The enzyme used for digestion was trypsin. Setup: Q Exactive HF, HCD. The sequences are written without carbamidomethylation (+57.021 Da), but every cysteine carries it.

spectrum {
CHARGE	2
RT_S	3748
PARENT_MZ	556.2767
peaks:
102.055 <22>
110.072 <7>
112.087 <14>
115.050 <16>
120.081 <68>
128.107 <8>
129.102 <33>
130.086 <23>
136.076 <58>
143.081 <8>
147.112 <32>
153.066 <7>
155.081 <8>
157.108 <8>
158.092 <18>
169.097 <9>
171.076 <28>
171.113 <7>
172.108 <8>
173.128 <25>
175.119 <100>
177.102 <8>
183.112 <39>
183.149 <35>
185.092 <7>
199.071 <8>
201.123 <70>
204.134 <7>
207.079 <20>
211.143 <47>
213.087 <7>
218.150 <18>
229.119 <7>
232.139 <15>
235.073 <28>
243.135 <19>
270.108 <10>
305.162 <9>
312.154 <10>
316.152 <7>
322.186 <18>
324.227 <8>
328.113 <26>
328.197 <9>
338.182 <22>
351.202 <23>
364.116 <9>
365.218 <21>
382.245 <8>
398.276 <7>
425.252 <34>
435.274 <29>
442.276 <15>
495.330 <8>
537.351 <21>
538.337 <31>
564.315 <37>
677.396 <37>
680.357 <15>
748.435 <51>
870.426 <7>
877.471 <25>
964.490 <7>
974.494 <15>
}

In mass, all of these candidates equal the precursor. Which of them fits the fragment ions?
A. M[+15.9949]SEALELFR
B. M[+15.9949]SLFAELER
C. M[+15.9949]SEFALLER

Choice A (M[+15.9949]SEALELFR).

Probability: 99%
Peak assignments: 102.055 [imm. E] | 112.087 [imm. R-17] | 120.081 [imm. F] | 157.108 [y1-18] | 158.092 [y1-17] | 171.076 [b2-64] | 175.119 [y1] | 207.079 [a2] | 235.073 [b2] | 305.162 [y2-17] | 322.186 [y2] | 364.116 [b3] | 435.274 [y3] | 564.315 [y4] | 677.396 [y5] | 748.435 [y6] | 877.471 [y7]